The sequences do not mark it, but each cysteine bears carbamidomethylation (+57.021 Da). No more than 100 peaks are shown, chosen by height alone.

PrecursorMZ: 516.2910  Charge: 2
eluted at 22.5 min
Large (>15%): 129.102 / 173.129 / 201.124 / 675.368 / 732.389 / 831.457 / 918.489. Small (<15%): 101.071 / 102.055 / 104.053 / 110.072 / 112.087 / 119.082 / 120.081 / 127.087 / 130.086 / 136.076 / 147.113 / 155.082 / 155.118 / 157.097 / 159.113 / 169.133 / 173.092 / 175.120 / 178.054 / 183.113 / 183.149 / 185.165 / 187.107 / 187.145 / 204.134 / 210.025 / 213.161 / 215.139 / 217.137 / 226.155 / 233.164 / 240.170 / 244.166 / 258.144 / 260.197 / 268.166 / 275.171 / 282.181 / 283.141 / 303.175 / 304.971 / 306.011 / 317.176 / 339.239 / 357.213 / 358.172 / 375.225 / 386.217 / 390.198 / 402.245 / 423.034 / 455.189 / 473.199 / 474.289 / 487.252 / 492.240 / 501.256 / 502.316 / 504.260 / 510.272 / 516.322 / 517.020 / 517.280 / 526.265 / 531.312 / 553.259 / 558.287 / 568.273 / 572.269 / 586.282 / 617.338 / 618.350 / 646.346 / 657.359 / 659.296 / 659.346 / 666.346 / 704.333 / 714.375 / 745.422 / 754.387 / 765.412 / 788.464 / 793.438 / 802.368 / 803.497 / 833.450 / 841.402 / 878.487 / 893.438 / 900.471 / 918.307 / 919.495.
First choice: ISVGGSGVDLK
Confidence: almost certain, 99%
Mods: none
Theoretical neutral mass: 1030.5659 Da
Precursor error: +1.5 ppm
Explained intensity: 60%
Bonds covered: 10 of 10
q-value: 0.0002
Observed mass: 1030.567 Da
Order taken from the database: none
Explained peaks: 147.113: y1 | 260.197: y2 | 375.225: y3 | 474.289: y4 | 531.312: y5 | 618.350: y6 | 675.368: y7 | 732.389: y8 | 831.457: y9 | 918.489: y10 | 201.124: b2 | 357.213: b4 | 558.287: b7 | 657.359: b8 | 129.102: y1-H2O | 130.086: y1-NH3 | 714.375: y8-H2O | 900.471: y10-H2O | 183.113: b2-H2O | 282.181: b3-H2O | 173.129: a2 | 157.097: int. VG | 159.113: int. SV-CO | 187.107: int. SV | 919.495: y10 isotope

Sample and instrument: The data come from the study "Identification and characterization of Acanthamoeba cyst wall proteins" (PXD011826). Origin (species): Acanthamoeba castellanii str. Neff. The sample: strain: Neff; material: purified mature cyst walls. Peptides were generated by digestion with trypsin.